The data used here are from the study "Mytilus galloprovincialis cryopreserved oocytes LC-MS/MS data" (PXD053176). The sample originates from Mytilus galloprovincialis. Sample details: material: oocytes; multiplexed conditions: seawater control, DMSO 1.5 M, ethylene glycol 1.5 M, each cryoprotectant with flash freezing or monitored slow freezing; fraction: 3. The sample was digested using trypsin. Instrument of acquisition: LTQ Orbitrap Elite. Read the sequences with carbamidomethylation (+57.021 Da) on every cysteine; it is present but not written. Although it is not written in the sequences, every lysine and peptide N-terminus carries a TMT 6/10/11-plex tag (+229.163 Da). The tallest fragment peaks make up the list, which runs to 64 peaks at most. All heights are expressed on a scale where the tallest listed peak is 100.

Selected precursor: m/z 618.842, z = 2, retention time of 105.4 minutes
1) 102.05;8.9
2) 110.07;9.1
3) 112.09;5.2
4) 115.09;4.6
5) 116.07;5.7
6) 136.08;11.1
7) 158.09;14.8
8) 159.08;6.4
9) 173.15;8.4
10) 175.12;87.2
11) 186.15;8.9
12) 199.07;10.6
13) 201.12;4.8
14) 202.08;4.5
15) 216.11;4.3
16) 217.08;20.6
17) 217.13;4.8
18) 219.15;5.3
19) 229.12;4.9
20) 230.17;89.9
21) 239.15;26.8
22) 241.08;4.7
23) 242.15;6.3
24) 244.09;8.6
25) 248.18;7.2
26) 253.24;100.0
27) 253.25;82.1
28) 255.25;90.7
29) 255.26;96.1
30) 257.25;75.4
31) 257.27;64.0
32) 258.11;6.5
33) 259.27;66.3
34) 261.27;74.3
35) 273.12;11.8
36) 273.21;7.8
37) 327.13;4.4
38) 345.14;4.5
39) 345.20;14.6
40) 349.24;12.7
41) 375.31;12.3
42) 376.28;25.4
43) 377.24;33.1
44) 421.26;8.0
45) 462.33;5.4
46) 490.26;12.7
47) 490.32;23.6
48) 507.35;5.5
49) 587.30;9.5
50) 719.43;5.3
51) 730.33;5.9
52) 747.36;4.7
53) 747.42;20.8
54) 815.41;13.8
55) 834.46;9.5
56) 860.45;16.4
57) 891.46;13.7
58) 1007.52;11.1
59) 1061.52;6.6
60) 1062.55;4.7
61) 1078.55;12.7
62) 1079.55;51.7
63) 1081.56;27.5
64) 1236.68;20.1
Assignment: FIQESLDR (confidence 95%)
Molecular formula: C52[13C]4H90N13[15N]O17; Cleavages seen: 5 of 7; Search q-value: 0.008; Protein: ABC-type glutathione-S-conjugate transporter (MGAL_10B069087, A0A8B6BQI9); Position in protein: 1201-1208; Precursor neutral mass: 1235.669 Da; Residues the ladder does not order: Q3-E4, L6-D7
Peak labels:
1) 102.05;8.9 Imm-E
2) 110.07;9.1 n/a
3) 112.09;5.2 Imm-R-NH3
4) 115.09;4.6 n/a
5) 116.07;5.7 n/a
6) 136.08;11.1 n/a
7) 158.09;14.8 y1-NH3
8) 159.08;6.4 n/a
9) 173.15;8.4 n/a
10) 175.12;87.2 y1
11) 186.15;8.9 n/a
12) 199.07;10.6 n/a
13) 201.12;4.8 n/a
14) 202.08;4.5 n/a
15) 216.11;4.3 n/a
16) 217.08;20.6 n/a
17) 217.13;4.8 n/a
18) 219.15;5.3 n/a
19) 229.12;4.9 n/a
20) 230.17;89.9 tag ion
21) 239.15;26.8 n/a
22) 241.08;4.7 n/a
23) 242.15;6.3 n/a
24) 244.09;8.6 n/a
25) 248.18;7.2 n/a
26) 253.24;100.0 n/a
27) 253.25;82.1 n/a
28) 255.25;90.7 n/a
29) 255.26;96.1 n/a
30) 257.25;75.4 n/a
31) 257.27;64.0 n/a
32) 258.11;6.5 n/a
33) 259.27;66.3 n/a
34) 261.27;74.3 n/a
35) 273.12;11.8 y2-NH3
36) 273.21;7.8 n/a
37) 327.13;4.4 n/a
38) 345.14;4.5 n/a
39) 345.20;14.6 n/a
40) 349.24;12.7 a1
41) 375.31;12.3 n/a
42) 376.28;25.4 n/a
43) 377.24;33.1 b1
44) 421.26;8.0 n/a
45) 462.33;5.4 a2
46) 490.26;12.7 y4
47) 490.32;23.6 b2
48) 507.35;5.5 n/a
49) 587.30;9.5 n/a
50) 719.43;5.3 a4
51) 730.33;5.9 y6-NH3
52) 747.36;4.7 y6
53) 747.42;20.8 b4
54) 815.41;13.8 n/a
55) 834.46;9.5 b5
56) 860.45;16.4 y7
57) 891.46;13.7 n/a
58) 1007.52;11.1 n/a
59) 1061.52;6.6 n/a
60) 1062.55;4.7 n/a
61) 1078.55;12.7 n/a
62) 1079.55;51.7 n/a
63) 1081.56;27.5 n/a
64) 1236.68;20.1 precursor